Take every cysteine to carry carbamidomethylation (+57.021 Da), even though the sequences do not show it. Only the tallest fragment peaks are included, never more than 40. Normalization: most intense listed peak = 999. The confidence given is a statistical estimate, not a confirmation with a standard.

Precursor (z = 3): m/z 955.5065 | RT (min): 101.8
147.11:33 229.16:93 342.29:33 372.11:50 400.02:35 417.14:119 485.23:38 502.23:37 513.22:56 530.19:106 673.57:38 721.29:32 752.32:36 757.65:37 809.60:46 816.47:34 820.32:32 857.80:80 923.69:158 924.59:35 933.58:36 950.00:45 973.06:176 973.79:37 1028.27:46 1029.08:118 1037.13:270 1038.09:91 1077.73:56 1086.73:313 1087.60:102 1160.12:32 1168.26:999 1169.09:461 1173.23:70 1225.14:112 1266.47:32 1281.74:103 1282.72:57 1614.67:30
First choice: STNNIYVQVIDDVNRVTLVSASTLDK
Match confidence: 99%
Modified residues: none
Molecular formula: C123H206N34O44
Mass error: +1.7 ppm
Cleavages seen: 13 of 25
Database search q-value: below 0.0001
Source protein: Large ribosomal subunit protein uL18 (rplR, D6GQ56)
Residues: 36-61
Taxon: Filifactor alocis
Precursor neutral mass: 2863.498 Da
Stretches of unproven order: S1-N3, I10-D11, V13-T17, S20-D25
Identified fragments:
147.11 33 y(1)
229.16 93 ?
342.29 33 ?
372.11 50 ?
400.02 35 b(4)-NH3
417.14 119 b(4)
485.23 38 ?
502.23 37 a(5)
513.22 56 b(5)-NH3
530.19 106 b(5)
673.57 38 ?
721.29 32 y(7)
752.32 36 y(14)(2+)
757.65 37 ?
809.60 46 y(15)(2+)
816.47 34 ?
820.32 32 y(8)
857.80 80 ?
923.69 158 y(17)(2+)
924.59 35 ?
933.58 36 y(9)
950.00 45 ?
973.06 176 y(18)(2+)
973.79 37 ?
1028.27 46 y(19)-H2O(2+)
1029.08 118 ?
1037.13 270 y(19)(2+)
1038.09 91 ?
1077.73 56 y(20)-H2O(2+)
1086.73 313 y(20)(2+)
1087.60 102 ?
1160.12 32 ?
1168.26 999 y(21)(2+)
1169.09 461 ?
1173.23 70 ?
1225.14 112 y(22)(2+)
1266.47 32 ?
1281.74 103 y(23)(2+)
1282.72 57 ?
1614.67 30 ?

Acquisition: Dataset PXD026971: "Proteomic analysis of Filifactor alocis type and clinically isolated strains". Sampled organism(s): Filifactor alocis. Sample details: material: cells; medium: fastidious anaerobe agar; time: 3 days; extract: tryptic digest (PreOmics iST). The protease used was trypsin. Note that the data were acquired on Orbitrap Fusion with HCD fragmentation. MS2 resolution: low (0.5 m/z tolerance).